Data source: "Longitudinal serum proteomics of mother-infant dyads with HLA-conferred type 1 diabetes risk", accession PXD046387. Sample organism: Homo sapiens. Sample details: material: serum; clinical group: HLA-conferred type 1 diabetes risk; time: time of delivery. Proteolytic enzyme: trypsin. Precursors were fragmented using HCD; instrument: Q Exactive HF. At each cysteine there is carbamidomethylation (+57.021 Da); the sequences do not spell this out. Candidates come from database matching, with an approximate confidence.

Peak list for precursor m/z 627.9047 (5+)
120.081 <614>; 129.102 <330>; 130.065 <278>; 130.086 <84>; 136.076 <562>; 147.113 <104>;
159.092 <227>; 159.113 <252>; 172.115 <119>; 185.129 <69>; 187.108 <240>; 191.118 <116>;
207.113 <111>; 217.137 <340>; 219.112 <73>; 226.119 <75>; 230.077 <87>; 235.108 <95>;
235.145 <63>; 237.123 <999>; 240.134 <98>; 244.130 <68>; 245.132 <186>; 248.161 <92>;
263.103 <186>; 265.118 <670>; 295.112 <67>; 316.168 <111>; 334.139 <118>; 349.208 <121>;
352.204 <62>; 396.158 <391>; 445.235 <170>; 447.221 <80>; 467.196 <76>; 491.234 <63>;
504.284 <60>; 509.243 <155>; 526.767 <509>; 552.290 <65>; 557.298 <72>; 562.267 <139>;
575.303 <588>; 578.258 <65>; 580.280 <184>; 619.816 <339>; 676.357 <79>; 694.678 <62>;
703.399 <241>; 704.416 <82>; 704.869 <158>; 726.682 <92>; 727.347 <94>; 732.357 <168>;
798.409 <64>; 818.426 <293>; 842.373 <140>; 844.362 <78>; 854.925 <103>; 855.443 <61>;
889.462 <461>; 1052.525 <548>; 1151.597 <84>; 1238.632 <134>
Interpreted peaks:
147.113	y(1)
248.161	y(2)
349.208	y(3)
575.303	y(5)
703.399	y(6)
352.204	y(6)²⁺
818.426	y(7)
889.462	y(8)
445.235	y(8)²⁺
1052.525	y(9)
526.767	y(9)²⁺
1151.597	y(10)
1238.632	y(11)
619.816	y(11)²⁺
676.357	y(12)²⁺
704.869	y(13)²⁺
854.925	y(15)²⁺
732.357	y(19)³⁺
265.118	b(2)
396.158	b(3)
509.243	b(4)
580.280	b(5)
727.347	b(6)
842.373	b(7)
129.102	y(1)-H2O
130.086	y(1)-NH3
557.298	y(5)-H2O
491.234	b(4)-H2O
562.267	b(5)-H2O
237.123	a(2)
159.113	int SV-CO
185.129	int LA
187.108	int SV
191.118	int AF-CO
207.113	int YA-CO
217.137	int ML-CO
219.112	int AF
230.077	int ND
235.108	int YA
244.130	int DK
245.132	int ML
263.103	int FD
295.112	int YM
316.168	int MLA
334.139	int AFD
447.221	int LAFD
120.081	imm F
136.076	imm Y
159.092	imm W
Candidates:
#1 TYMLAFDVNDEKNWGLSVYADKPETTK - confident, 99%
PTMs: none; Calculated mass: 3134.4907 Da; Precursor mass error: -1.1 ppm; Share of listed intensity explained: 89%; Species: Homo sapiens; Observed mass: 3134.487 Da